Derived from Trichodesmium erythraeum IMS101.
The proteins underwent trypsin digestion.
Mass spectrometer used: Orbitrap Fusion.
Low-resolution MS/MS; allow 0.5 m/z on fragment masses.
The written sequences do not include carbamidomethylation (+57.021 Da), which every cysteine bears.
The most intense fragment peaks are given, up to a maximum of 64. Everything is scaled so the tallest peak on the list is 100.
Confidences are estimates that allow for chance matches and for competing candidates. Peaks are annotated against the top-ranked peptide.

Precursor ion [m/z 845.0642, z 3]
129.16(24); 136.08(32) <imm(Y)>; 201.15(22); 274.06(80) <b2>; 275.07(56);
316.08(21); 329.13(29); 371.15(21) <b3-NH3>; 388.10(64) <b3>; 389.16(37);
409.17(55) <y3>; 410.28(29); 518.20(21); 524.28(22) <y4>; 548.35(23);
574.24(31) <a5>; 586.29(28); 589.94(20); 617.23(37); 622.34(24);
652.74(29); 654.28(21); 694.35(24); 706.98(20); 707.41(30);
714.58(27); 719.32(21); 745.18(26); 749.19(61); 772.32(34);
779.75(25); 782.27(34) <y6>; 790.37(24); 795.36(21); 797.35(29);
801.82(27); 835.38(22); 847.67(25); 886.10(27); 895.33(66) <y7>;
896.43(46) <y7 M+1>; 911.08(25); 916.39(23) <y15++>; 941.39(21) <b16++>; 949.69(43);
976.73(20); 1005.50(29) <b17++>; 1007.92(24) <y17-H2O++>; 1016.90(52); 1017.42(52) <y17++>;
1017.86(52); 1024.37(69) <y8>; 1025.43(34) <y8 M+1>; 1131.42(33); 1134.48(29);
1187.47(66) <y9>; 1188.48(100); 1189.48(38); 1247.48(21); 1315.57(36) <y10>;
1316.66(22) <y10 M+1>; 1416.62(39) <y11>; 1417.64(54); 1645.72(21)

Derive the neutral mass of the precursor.
2532.171 Da. Working: subtract the proton mass 1.00728 from the m/z, then multiply by 3.

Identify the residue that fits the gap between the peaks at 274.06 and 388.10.
The peaks are 114.04 apart, matching asparagine (N) with residue mass 114.04.

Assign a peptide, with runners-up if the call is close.
ICNITTGEEVTKYELEEDFSR (high)

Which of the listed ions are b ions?
b2, b3, b16 and b17.

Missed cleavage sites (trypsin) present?
Missed sites: 1, after K12.

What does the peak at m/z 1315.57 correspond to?
The peak at m/z 1315.57 belongs to y10, i.e. the last 10 residues (KYELEEDFSR), charge 1+.